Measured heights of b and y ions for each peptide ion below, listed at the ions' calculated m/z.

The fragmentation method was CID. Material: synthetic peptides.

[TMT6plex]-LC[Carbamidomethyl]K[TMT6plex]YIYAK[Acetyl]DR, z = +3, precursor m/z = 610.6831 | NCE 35
828.47/100.0 "b9^2"
568.85/34.0 "b5^2"
512.31/27.0 "b4^2"
685.90/26.0 "b7^2"
650.38/25.0 "b6^2"
744.40/24.0 "y9^2"
694.35/18.0 "y5"
430.78/14.0 "b3^2"
230.63/9.0 "y3^2"
807.44/7.0 "y6"
343.25/6.0 "b1"
664.38/6.0 "y8^2"
531.29/5.0 "y4"
175.12/4.0 "y1"
970.50/4.0 "y7"
770.95/3.0 "b8^2"
503.28/2.0 "b2"
290.15/1.0 "y2"
460.25/1.0 "y3"

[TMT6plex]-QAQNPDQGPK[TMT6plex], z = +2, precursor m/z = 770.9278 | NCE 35
883.45/100.0 "b6"
658.41/76.5 "y4"
671.37/54.1 "b4"
870.49/36.5 "y6"
530.35/28.2 "y3"
1183.63/25.9 "y9"
473.33/23.5 "y2"
557.32/18.8 "b3"
984.53/18.8 "y7"
1011.51/17.7 "b7"
429.27/16.5 "b2"
358.23/15.3 "b1"
1112.59/12.9 "y8"
376.28/11.8 "y1"
1068.53/8.2 "b8"
592.32/4.7 "y9^2"
387.22/2.4 "y5^2"
492.77/1.2 "y7^2"

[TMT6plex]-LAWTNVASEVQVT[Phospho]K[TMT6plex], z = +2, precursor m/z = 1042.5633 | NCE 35
985.57/100.0 "b7"
914.53/80.0 "b6"
376.28/56.0 "y1"
1072.60/56.0 "b8"
1300.71/41.0 "b10"
701.42/30.0 "b4"
815.46/30.0 "b5"
1201.64/30.0 "b9"
1012.53/28.0 "y6"
600.37/27.0 "b3"
1170.60/26.0 "y8"
343.25/25.0 "b1"
1428.77/25.0 "b11"
1527.84/25.0 "b12"
414.29/21.0 "b2"
883.49/21.0 "y5"
784.42/12.0 "y4"
1099.56/12.0 "y7"
871.44/11.0 "y13^2"
1484.76/11.0 "y11"
557.29/9.0 "y2"
742.88/8.0 "y11^2"
835.92/8.0 "y12^2"
1383.71/8.0 "y10"
1708.85/8.0 "b13"
1741.87/8.0 "y13"
1269.67/7.0 "y9"
656.36/6.0 "y3"
1670.84/6.0 "y12"
585.80/3.0 "y8^2"
635.34/2.0 "y9^2"
692.36/2.0 "y10^2"

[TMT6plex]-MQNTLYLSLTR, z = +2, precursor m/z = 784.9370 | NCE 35
817.44/100.0 "b5"
980.51/83.0 "b6"
1208.66/78.0 "y10"
752.43/73.0 "y6"
1093.59/57.0 "b7"
704.36/52.0 "b4"
1080.60/46.0 "y9"
361.21/43.0 "b1"
966.56/35.0 "y8"
865.51/33.0 "y7"
489.27/31.0 "b2"
1180.62/31.0 "b8"
603.31/26.0 "b3"
1394.76/23.0 "b10"
476.28/19.0 "y4"
589.37/19.0 "y5"
1293.71/8.0 "b9"
276.17/4.0 "y2"
389.25/4.0 "y3"
376.72/3.0 "y6^2"

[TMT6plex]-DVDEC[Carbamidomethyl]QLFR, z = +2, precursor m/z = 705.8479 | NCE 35
559.29/100.0 "b3"
852.40/84.0 "y6"
688.34/28.0 "b4"
345.20/24.0 "b1"
723.36/24.0 "y5"
976.42/20.0 "b6"
1066.50/20.0 "y8"
1089.51/19.0 "b7"
967.43/14.0 "y7"
1236.58/13.0 "b8"
444.27/10.0 "b2"
848.37/7.0 "b5"
563.33/4.0 "y4"
322.19/3.0 "y2"
435.27/3.0 "y3"

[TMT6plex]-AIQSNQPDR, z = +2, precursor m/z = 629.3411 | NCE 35
1083.56/100.0 "b8"
871.48/94.0 "b6"
844.39/38.0 "y7"
957.47/36.0 "y8"
542.35/33.0 "b3"
301.21/31.0 "b1"
414.29/30.0 "b2"
716.33/28.0 "y6"
743.42/24.0 "b5"
387.20/19.0 "y3"
515.26/14.0 "y4"
258.13/5.0 "y4^2"
358.67/5.0 "y6^2"
422.70/4.0 "y7^2"
479.24/4.0 "y8^2"
290.15/1.0 "y2"

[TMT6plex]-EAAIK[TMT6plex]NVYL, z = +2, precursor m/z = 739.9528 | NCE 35
543.34/100.0 "b6^2"
592.87/98.0 "b7^2"
674.41/69.0 "b8^2"
486.32/23.0 "b5^2"
501.29/18.0 "b3"
865.53/18.0 "y5"
1120.69/17.0 "y8"
359.21/15.0 "b1"
614.37/14.0 "b4"
430.25/12.0 "b2"
978.62/11.0 "y6"
1049.66/11.0 "y7"
971.63/3.0 "b5"
1085.67/2.0 "b6"
1184.74/2.0 "b7"
295.17/1.0 "y2"

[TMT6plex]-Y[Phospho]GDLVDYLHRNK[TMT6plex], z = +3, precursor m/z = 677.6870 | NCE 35
645.25/100.0 "b3"
530.22/64.0 "b2"
972.43/33.0 "b6"
693.91/32.0 "y9^2"
646.42/10.0 "y3"
490.32/6.0 "y2"
771.37/4.0 "b10^2"
376.28/3.0 "y1"
392.24/3.0 "y4^2"
473.20/3.0 "b1"
587.83/3.0 "y7^2"
637.36/3.0 "y8^2"
758.33/3.0 "b4"
828.39/3.0 "b11^2"
857.40/3.0 "b5"
448.79/2.0 "y5^2"
779.93/2.0 "y11^2"
783.48/2.0 "y4"
1135.49/2.0 "b7"
751.42/1.0 "y10^2"
1059.63/1.0 "y6"
1248.58/1.0 "b8"

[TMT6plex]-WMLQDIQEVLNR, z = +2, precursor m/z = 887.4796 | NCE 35
871.50/100.0 "y7"
903.46/99.0 "b5"
1358.71/39.0 "y11"
547.29/35.0 "b2"
416.25/28.0 "b1"
1227.67/28.0 "y10"
660.37/26.0 "b3"
1114.59/26.0 "y9"
1273.64/26.0 "b8"
501.31/24.0 "y4"
788.43/24.0 "b4"
986.53/24.0 "y8"
1016.54/21.0 "b6"
1144.60/14.0 "b7"
1372.71/14.0 "b9"
758.42/11.0 "y6"
1485.80/8.0 "b10"
1599.84/8.0 "b11"
630.36/7.0 "y5"
402.25/5.0 "y3"
289.16/1.0 "y2"

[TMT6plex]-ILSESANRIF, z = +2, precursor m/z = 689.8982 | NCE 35
550.82/100.0 "b8^2"
672.41/93.5 "b4"
1036.54/60.9 "y9"
707.38/41.3 "y6"
343.25/39.1 "b1"
923.46/34.8 "y8"
456.34/28.3 "b2"
607.36/26.1 "b9^2"
543.37/21.7 "b3"
759.45/19.6 "b5"
830.48/17.4 "b6"
836.43/10.9 "y7"
944.53/10.9 "b7"
620.35/8.7 "y5"
549.31/6.5 "y4"
418.72/4.3 "y7^2"
435.27/4.3 "y3"
279.17/2.2 "y2"
518.77/2.2 "y9^2"

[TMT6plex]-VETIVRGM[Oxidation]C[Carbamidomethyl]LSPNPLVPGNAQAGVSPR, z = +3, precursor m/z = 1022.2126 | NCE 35
1053.54/100.0 "y11"
1006.55/46.9 "b16^2"
956.49/25.0 "y10"
851.94/21.9 "b13^2"
1362.75/15.6 "y14"
1152.61/12.5 "y12"
1368.70/9.4 "y26^2"
527.28/6.2 "y11^2"
714.39/6.2 "y7"
746.40/6.2 "b11^2"
787.43/6.2 "y16^2"
900.47/6.2 "b14^2"
1055.07/6.2 "b17^2"
1304.18/6.2 "y25^2"
1491.79/6.2 "b11"
1573.84/6.2 "y16"
458.27/3.1 "y4"
702.88/3.1 "b10^2"
785.43/3.1 "y8"
1197.11/3.1 "y23^2"